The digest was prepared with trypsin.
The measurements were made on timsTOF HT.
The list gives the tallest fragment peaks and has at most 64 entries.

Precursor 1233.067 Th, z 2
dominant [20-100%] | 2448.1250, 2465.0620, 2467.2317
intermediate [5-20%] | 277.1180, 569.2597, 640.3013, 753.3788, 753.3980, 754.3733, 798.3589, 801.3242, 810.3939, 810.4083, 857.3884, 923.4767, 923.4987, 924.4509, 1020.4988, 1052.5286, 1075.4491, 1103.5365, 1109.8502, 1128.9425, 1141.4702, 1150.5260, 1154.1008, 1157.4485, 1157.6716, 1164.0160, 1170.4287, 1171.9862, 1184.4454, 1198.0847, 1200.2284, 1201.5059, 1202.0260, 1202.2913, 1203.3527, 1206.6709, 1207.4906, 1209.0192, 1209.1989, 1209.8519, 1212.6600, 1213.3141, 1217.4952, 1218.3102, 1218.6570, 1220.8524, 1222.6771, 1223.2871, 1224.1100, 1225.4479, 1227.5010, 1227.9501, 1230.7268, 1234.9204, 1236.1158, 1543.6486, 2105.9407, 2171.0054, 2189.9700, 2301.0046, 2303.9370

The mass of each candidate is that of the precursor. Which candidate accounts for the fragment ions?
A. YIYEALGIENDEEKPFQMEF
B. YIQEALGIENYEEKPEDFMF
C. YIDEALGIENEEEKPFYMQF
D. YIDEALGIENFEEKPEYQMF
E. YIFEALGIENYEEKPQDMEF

A - YIYEALGIENDEEKPFQMEF. Matched ions (b and y): 10 for A, 1 for B, 1 for C, 1 for D and 3 for E.

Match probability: 0.99
Explained peaks:
mz,ion
277.1180,y2-H2O
569.2597,b4
640.3013,b5
753.3788,b6
798.3589,y6
810.4083,b7
923.4767,b8
1020.4988,b17^2
1052.5286,b9
1150.5260,b19^2
2171.0054,b18